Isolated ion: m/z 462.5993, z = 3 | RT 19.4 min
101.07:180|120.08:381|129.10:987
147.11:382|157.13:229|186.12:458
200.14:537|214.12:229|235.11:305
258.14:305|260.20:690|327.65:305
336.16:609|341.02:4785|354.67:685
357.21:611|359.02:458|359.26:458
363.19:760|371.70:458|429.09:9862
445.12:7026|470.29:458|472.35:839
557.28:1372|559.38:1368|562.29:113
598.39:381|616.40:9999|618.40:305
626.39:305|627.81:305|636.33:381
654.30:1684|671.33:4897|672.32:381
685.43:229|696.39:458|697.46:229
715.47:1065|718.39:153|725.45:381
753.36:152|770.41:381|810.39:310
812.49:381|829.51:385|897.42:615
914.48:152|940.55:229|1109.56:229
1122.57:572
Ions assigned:
| m/z | ion |
|---|---|
| 101.07 | immonium Q |
| 147.11 | y1 |
| 186.12 | int NV-CO |
| 214.12 | int NV |
| 260.20 | y2 |
| 327.65 | b5-NH3++ |
| 336.16 | b5++ |
| 357.21 | int VGSL |
| 359.26 | y3 |
| 472.35 | y4 |
| 557.28 | b4 |
| 559.38 | y5 |
| 598.39 | y6-H2O |
| 616.40 | y6 |
| 654.30 | b5-NH3 |
| 671.33 | b5 |
| 697.46 | y7-H2O |
| 715.47 | y7 |
| 753.36 | b6-NH3 |
| 810.39 | b7-NH3 |
| 812.49 | y8-NH3 |
| 829.51 | y8 |
| 897.42 | b8-NH3 |
| 940.55 | y9-NH3 |
| 1109.56 | b10-NH3 |
Likeliest peptide: KNWQNVGSLVIK
Certainty: near certain
Next best: none
Modified residues: none
Monoisotopic mass: 1384.7827 Da
Explained intensity: 47%
Bonds covered: 8 of 11
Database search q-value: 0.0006
Order taken from the database: K1-Q4

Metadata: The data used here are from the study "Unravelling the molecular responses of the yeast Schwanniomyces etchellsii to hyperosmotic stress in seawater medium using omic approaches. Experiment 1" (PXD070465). The sample: organism: Schwanniomyces etchellsii; strain: CECT 11406; material: yeast cells. Peptides were produced with trypsin as the protease. Data were collected on TripleTOF 6600+.